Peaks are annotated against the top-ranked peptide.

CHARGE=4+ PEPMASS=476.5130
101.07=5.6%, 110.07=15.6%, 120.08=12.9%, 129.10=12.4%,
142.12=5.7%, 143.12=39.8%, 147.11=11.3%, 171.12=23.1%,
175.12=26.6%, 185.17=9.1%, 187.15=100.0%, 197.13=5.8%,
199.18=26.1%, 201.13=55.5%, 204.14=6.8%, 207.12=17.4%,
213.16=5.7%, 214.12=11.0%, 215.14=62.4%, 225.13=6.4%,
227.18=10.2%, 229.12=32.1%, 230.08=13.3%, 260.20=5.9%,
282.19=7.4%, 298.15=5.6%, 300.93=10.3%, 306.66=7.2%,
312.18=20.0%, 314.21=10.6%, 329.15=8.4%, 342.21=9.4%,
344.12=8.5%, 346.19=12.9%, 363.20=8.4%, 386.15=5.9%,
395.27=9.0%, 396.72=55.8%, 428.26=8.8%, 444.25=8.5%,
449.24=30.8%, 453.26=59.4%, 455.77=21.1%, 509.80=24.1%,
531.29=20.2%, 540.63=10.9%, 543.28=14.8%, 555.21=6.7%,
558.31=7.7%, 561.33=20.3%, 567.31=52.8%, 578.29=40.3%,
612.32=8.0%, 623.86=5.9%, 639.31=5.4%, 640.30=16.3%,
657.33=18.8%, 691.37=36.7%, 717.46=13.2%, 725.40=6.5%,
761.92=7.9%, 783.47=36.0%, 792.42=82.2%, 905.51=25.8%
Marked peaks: {"175.12": "y1 +R", "312.18": "y2 +H", "449.24": "y3 +H", "225.13": "y3++", "578.29": "y4 +E", "691.37": "y5 +L", "346.19": "y5++", "792.42": "y6 +T", "396.72": "y6++", "905.51": "y7 +I", "453.26": "y7++", "509.80": "y8++ +I", "567.31": "y9++ +D", "623.86": "y10++ +I", "215.14": "b2 +TL", "314.21": "b3 +V", "428.26": "b4 +N", "543.28": "b5 +D", "657.33": "b6 +N", "444.25": "y7-H2O++", "558.31": "y9-H2O++", "197.13": "b2-H2O", "639.31": "b6-H2O", "640.30": "b6-NH3", "187.15": "a2", "185.17": "int LV-CO", "199.18": "int II-CO", "201.13": "int ID-CO", "213.16": "int LV", "214.12": "int VN", "227.18": "int II", "229.12": "int ID", "230.08": "int ND", "329.15": "int VND", "342.21": "int IDI", "344.12": "int NDN", "110.07": "imm(H)"}
Best hit: TLVNDNIDIITLEHHR (confidence 99%)
Modifications: none | Monoisotopic mass: 1901.9959 Da | Organism: Brochothrix thermosphacta | Observed mass: 1902.023 Da | Residues whose order the peaks leave open: T1-L2

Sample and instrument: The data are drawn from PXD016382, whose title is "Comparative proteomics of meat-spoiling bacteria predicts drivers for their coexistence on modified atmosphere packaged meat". Sample details: material: bacterial cells; medium: meat simulation medium; time: exponential growth phase. The protease here was trypsin. Spectra from Q Exactive HF-X, fragmentation method HCD.